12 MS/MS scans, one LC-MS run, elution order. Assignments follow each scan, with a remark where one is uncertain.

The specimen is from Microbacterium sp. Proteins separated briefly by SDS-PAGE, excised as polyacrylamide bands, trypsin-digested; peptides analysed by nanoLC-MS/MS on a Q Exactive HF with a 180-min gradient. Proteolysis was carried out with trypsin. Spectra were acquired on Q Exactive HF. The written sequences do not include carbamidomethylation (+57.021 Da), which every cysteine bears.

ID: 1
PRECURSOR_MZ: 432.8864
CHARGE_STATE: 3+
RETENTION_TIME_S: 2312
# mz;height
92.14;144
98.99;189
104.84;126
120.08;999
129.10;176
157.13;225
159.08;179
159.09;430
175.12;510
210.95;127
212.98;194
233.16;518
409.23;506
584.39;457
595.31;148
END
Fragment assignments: 175.12 [y1]; 409.23 [y3]; 595.31 [y4]; 159.08 [b2]; 159.09 [immonium W]
Candidates, best first:
  TGSGSAQLWPHR - 90%
PTMs: none
Chemical formula: C56H85N19O17
Bond coverage: 4 of 11
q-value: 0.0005
Observed mass: 1295.637 Da

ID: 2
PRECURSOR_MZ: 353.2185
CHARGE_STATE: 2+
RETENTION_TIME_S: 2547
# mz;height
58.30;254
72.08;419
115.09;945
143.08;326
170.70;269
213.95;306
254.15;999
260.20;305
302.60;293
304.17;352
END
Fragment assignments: 260.20 [y2]; 143.08 [b2]; 115.09 [a2]; 304.17 [GFV internal]; 72.08 [immonium V]
Candidates, best first:
  AAGFVIK - 90%
PTMs: none
Chemical formula: C34H56N8O8
Bond coverage: 2 of 6
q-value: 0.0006
Observed mass: 704.422 Da

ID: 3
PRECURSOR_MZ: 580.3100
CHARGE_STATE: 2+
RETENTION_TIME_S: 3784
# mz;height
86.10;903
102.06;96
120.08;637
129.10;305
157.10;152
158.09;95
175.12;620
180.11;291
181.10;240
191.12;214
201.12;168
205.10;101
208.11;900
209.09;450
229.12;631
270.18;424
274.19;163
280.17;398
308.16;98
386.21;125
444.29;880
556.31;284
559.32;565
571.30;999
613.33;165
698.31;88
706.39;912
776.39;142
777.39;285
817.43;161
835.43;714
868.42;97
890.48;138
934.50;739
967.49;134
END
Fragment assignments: 175.12 [y1]; 274.19 [y2]; 444.29 [y4]; 559.32 [y5]; 280.17 [y5^2]; 706.39 [y6]; 835.43 [y7]; 934.50 [y8]; 158.09 [y1-17]; 817.43 [y7-18]; 208.11 [b2-18]; 209.09 [b2-17]; 308.16 [b3-17]; 698.31 [b6-18]; 868.42 [b8-18]; 967.49 [b9-18]; 571.30 [precursor-18^2]; 201.12 [VE-28 internal]; 229.12 [VE internal]; 270.18 [AVV internal]; 102.06 [immonium E]; 120.08 [immonium F]
Candidates, best first:
  QPVEFDAVVR - 99%
PTMs: none
Chemical formula: C52H82N14O16
Bond coverage: 7 of 9
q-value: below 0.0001
Observed mass: 1158.605 Da

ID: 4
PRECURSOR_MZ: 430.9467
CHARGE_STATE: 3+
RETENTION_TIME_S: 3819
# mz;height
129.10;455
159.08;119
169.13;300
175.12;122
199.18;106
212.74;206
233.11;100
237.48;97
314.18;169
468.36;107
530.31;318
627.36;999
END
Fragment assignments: 175.12 [y1]; 530.31 [y4]; 627.36 [y5]; 314.18 [y5^2]; 468.36 [b4]; 169.13 [b3-18^2]; 199.18 [a2]
Candidates, best first:
  LLKLPVPVQQR - 90%
PTMs: none
Chemical formula: C60H107N17O14
Bond coverage: 4 of 10
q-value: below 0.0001
Observed mass: 1289.818 Da

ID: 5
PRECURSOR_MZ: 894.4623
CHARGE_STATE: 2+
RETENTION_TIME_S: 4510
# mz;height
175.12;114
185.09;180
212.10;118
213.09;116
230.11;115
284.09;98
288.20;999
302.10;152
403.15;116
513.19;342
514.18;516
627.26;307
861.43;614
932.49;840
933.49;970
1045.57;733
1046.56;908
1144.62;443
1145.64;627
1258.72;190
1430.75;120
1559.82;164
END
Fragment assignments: 175.12 [y1]; 288.20 [y2]; 861.43 [y8]; 932.49 [y9]; 1045.57 [y10]; 1144.62 [y11]; 230.11 [b2]; 212.10 [b2-18]; 213.09 [b2-17]; 513.19 [b5-18]; 514.18 [b5-17]; 627.26 [b6-17]; 284.09 [EGD-18 internal]; 302.10 [EGD internal]; 403.15 [TEGD internal]; 933.49 [y9 iso1]
Candidates, best first:
  QTEGDIVIAGTSVNDIR - 90%
PTMs: none
Chemical formula: C74H126N22O29
Bond coverage: 7 of 16
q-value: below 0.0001
Observed mass: 1786.910 Da

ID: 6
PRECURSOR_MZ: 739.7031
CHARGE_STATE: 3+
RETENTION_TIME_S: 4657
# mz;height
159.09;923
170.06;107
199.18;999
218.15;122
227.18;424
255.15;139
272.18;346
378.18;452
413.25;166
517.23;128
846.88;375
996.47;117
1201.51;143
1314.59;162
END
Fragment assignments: 218.15 [y2]; 378.18 [y3]; 227.18 [b2]; 413.25 [b3]; 199.18 [a2]; 159.09 [immonium W]
Candidates, best first:
  IIWLGSEVRDENANEICAK - 60%
  something else - 40%
Observed mass: 2216.087 Da

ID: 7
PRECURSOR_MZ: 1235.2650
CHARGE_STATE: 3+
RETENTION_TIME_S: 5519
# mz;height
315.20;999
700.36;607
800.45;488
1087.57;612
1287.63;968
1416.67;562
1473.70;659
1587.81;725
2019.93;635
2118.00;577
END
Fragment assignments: 315.20 [y3]; 800.45 [y7]; 1087.57 [y10]; 1287.63 [y12]; 1416.67 [y13]; 2118.00 [y20]; 700.36 [b7]; 1473.70 [b14]
Candidates, best first:
  VVDSNGKPVDLSDFIVTDDEAAEAESAEVEEKPAK - 60%
  something else - 40%
Observed mass: 3702.773 Da

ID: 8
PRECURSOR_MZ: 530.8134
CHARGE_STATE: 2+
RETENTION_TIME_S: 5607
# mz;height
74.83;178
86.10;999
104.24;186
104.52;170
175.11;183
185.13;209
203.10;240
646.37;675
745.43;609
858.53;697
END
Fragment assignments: 646.37 [y5]; 745.43 [y6]; 858.53 [y7]; 203.10 [b2]; 175.11 [a2]; 86.10 [immonium L/I]
Candidates, best first:
  TTLVNLIMR - 90%
PTMs: none
Chemical formula: C46H85N13O13S
Bond coverage: 3 of 8
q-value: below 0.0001
Observed mass: 1059.612 Da

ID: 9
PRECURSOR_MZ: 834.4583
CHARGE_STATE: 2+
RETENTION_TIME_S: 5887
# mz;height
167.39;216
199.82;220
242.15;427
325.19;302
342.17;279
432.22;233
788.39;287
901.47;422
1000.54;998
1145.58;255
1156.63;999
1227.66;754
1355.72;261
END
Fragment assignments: 432.22 [y4]; 788.39 [y8]; 901.47 [y9]; 1000.54 [y10]; 1156.63 [y12]; 1227.66 [y13]; 1355.72 [y15]; 242.15 [b3]
Candidates, best first:
  AVAAGAAGVVIGALDAEGR - 90%
PTMs: none
Chemical formula: C71H122N22O24
Bond coverage: 8 of 18
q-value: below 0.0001
Observed mass: 1666.902 Da

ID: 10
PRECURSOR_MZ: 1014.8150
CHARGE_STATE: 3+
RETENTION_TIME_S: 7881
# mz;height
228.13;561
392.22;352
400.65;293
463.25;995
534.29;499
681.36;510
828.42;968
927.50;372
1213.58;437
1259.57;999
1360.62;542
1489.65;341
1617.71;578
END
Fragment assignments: 392.22 [y4]; 463.25 [y5]; 534.29 [y6]; 681.36 [y7]; 828.42 [y8]; 927.50 [y9]; 1259.57 [y12]; 1360.62 [y13]; 1489.65 [y14]; 1617.71 [y16]; 228.13 [b2]; 1213.58 [b12]
Candidates, best first:
  NLSEAEQAGLAELVGAETGDCVFFAAGSTK - 90%
PTMs: only the fixed ones
Chemical formula: C130H204N34O48S
Bond coverage: 12 of 29
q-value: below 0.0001
Observed mass: 3041.423 Da

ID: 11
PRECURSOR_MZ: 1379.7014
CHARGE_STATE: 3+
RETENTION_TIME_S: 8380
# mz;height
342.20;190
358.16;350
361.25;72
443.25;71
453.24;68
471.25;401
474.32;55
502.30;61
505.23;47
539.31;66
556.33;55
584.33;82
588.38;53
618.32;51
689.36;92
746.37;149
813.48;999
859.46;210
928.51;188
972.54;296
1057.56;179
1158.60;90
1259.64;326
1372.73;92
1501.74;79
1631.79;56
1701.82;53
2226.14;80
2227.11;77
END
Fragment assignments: 361.25 [y3]; 474.32 [y4]; 588.38 [y5]; 813.48 [y7]; 928.51 [y8]; 1057.56 [y9]; 1158.60 [y10]; 1259.64 [y11]; 1372.73 [y12]; 2226.14 [y20]; 342.20 [b3]; 471.25 [b4]; 584.33 [b5]; 859.46 [b8]; 972.54 [b9]; 453.24 [b4-18]; 443.25 [a4]; 556.33 [a5]; 358.16 [LDE internal]; 505.23 [DEIF internal]
Candidates, best first:
  ILDEIFAGLIYYDAEGKPVNDVAEEITTEDPQNLTIK - 90%
PTMs: none
Chemical formula: C186H290N42O64
Bond coverage: 15 of 36
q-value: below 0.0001
Observed mass: 4136.082 Da

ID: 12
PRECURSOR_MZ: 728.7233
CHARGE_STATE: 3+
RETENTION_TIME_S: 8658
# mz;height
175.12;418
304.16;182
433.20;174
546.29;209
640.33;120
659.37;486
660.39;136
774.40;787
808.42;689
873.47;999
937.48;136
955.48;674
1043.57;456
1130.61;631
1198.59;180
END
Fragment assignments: 175.12 [y1]; 304.16 [y2]; 433.20 [y3]; 546.29 [y4]; 659.37 [y5]; 774.40 [y6]; 873.47 [y7]; 1043.57 [y9]; 1130.61 [y10]; 640.33 [b7]; 808.42 [b9]; 955.48 [b10]; 1198.59 [b13]; 937.48 [b10-18]
Candidates, best first:
  TPTPGVSPAFVSGIVDLIEER - 99%
PTMs: none
Chemical formula: C98H158N24O32
Bond coverage: 13 of 20
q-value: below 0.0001
Observed mass: 2183.148 Da